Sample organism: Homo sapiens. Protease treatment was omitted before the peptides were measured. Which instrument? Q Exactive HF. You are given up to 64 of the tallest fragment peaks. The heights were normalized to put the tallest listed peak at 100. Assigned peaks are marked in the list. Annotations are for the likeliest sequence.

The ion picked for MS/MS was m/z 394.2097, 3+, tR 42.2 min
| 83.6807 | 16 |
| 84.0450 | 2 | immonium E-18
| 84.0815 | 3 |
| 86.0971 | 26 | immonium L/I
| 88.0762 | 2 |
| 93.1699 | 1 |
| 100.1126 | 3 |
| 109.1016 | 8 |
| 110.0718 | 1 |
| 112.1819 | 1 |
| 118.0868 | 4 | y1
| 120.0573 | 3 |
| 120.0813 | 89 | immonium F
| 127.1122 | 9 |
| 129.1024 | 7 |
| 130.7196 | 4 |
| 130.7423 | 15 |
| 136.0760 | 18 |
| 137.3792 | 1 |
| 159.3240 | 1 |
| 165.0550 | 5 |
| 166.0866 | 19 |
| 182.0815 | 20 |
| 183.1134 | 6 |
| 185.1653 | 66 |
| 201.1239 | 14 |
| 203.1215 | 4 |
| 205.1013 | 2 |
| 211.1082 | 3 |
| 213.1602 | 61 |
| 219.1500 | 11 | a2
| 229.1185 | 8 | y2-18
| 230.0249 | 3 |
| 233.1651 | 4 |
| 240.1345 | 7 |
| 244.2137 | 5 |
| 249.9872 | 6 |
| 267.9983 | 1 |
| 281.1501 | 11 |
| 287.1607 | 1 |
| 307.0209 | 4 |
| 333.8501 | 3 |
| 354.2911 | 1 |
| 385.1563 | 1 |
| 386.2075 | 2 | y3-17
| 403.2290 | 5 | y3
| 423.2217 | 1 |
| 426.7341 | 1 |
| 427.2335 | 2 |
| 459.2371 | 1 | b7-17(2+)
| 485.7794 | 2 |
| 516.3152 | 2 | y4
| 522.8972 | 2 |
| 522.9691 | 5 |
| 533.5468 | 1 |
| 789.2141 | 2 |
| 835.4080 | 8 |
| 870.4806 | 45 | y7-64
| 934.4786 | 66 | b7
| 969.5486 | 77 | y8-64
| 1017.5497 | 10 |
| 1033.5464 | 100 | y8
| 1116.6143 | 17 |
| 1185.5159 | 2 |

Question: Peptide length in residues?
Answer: 9 residues in total.

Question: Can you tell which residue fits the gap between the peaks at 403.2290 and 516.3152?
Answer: Gap of 113.0862 observed, consistent with residue mass 113.0841 for leucine or isoleucine (L/I).

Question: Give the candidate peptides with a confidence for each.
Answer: FVRDM(ox)IREV
Confidence in the match: firm, 99%

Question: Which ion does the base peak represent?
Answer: Identity of m/z 1033.5464: y8 - the last 8 residues (VRDMIREV), charge 1+.

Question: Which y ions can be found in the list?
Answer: y1, y3, y4 and y8.

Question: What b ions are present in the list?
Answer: b7.